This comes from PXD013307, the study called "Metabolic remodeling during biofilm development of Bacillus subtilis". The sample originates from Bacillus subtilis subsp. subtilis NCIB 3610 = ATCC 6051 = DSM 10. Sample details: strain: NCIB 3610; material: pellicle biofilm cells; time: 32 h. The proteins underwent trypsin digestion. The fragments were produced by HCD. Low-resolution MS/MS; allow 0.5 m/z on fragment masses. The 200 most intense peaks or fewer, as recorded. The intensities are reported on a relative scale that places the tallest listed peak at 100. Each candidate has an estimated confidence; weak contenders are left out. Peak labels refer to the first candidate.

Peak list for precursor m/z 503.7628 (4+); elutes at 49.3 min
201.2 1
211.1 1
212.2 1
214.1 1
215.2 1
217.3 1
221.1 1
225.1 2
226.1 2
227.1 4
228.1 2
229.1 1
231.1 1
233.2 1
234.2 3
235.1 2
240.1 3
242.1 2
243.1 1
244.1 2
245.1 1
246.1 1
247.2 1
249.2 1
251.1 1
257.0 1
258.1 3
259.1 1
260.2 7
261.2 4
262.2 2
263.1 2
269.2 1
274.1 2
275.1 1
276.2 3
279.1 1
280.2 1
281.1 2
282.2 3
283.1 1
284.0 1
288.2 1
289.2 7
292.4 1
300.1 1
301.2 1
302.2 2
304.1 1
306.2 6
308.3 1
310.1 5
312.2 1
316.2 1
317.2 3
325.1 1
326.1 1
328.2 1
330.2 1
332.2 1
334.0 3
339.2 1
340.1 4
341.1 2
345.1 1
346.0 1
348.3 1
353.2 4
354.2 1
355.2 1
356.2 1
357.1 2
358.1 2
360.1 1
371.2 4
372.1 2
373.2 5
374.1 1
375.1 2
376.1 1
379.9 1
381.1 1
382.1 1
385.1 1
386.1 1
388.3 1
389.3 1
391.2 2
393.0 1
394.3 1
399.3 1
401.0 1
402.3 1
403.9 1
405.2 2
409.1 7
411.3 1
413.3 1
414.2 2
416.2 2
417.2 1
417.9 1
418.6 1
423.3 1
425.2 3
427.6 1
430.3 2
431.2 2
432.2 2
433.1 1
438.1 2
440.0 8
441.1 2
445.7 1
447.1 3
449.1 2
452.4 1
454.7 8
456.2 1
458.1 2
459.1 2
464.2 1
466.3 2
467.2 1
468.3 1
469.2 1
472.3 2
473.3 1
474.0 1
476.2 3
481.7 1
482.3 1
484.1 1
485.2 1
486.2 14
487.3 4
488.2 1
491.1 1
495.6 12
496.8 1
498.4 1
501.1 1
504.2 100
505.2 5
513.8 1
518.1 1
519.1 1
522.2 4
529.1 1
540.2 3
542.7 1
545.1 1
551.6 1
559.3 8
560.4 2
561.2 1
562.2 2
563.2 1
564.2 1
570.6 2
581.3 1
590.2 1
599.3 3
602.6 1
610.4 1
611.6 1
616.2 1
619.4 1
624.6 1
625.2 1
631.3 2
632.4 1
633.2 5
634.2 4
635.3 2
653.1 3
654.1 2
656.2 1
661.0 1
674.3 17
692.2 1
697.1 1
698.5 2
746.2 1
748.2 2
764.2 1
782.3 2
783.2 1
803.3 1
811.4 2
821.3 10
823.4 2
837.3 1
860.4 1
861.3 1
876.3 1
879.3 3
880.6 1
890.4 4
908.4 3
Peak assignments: y3 +WNK = 447.1; y4 +D = 562.2; y5 +A = 633.2; b3 +HPL = 348.3; b4 +T = 449.1; b6-H2O = 674.3; y4+i = 563.2
Proposed peptides:
1. HPLTDKGIEQFLADWNK, probability 99%
Monoisotopic mass: 2011.0163 Da; Explained intensity: 6%; Bonds covered: 5 of 16; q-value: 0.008; Neutral mass: 2011.022 Da; Order not shown by the fragments: H1-L3, D5-L12, W15-K17